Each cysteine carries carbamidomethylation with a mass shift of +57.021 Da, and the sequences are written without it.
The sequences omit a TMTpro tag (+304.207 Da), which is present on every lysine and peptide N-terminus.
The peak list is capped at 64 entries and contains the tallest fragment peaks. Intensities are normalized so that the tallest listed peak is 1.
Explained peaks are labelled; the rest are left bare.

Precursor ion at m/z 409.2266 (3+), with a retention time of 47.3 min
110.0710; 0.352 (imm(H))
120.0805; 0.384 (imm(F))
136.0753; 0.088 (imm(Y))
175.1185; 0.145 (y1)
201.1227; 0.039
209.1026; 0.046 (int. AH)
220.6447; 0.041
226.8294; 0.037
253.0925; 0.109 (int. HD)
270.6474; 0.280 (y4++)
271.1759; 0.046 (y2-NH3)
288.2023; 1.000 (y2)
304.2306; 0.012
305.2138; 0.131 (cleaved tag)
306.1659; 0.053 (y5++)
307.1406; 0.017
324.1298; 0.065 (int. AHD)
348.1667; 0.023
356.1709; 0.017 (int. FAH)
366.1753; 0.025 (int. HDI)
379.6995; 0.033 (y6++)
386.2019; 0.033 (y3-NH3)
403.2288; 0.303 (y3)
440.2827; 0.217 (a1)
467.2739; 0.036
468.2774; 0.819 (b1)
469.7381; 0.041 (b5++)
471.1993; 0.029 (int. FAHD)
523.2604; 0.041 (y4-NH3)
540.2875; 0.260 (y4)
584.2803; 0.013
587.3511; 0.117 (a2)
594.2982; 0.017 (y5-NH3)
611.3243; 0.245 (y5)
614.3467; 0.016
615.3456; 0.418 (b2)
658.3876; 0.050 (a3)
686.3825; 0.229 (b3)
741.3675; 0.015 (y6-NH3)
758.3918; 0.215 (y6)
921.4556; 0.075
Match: YFAHDIR [0.99]
PTMs: only the fixed ones | Theoretical neutral mass: 1224.6576 Da | Bonds covered: 6 of 6 | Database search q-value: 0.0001 | Neutral mass: 1224.658 Da

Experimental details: Digest: trypsin. The mass spectrometer was Orbitrap Fusion Lumos.